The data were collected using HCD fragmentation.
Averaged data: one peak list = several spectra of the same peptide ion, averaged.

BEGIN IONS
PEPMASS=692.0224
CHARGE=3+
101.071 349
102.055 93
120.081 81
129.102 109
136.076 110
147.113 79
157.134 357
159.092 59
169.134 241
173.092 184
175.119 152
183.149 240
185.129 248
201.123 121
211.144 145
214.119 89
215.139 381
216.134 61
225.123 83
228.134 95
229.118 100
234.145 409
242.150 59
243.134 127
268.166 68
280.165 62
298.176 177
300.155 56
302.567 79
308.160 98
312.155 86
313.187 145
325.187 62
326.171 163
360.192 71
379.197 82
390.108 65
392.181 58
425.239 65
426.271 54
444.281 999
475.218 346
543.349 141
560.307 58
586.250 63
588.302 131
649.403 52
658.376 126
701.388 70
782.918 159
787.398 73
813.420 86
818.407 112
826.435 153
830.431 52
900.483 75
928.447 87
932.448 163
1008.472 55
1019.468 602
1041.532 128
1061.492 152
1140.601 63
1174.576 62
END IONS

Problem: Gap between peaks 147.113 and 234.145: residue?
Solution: The two peaks differ by 87.032; this matches serine (S), residue mass 87.032.

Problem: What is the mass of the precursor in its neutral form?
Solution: The neutral mass is 2073.045 Da, from (m/z − 1.00728) × 3.

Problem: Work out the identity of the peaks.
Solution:
| m/z | ion |
|---|---|
| 147.113 | y1 +K |
| 234.145 | y2 +S |
| 444.281 | y4 +PI |
| 543.349 | y5 +V |
| 658.376 | y6 +D |
| 818.407 | y7 +C[Carbamidomethyl] |
| 932.448 | y8 +N |
| 1061.492 | y9 +E |
| 1174.576 | y10 +L |
| 185.129 | b2 +AL |
| 313.187 | b3 +Q |
| 787.398 | b7 |
| 900.483 | b8 +L |
| 129.102 | y1-H2O |
| 216.134 | y2-H2O |
| 426.271 | y4-H2O |
| 157.134 | a2 |
| 280.165 | PIS-H2O internal |
| 298.176 | PIS internal |
| 312.155 | DVP internal |
| 325.187 | QPV internal |
| 360.192 | PVY internal |
| 390.108 | NC[Carbamidomethyl]D internal |
| 392.181 | YDL internal |
| 425.239 | DVPI internal |
| 475.218 | PVYD internal |
| 588.302 | PVYDL internal |
| 701.388 | PVYDLL internal |
| 101.071 | Imm-Q |
| 102.055 | Imm-E |
| 136.076 | Imm-Y |

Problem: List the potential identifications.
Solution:
1) ALQPVYDLLENC[Carbamidomethyl]DVPISK 0.99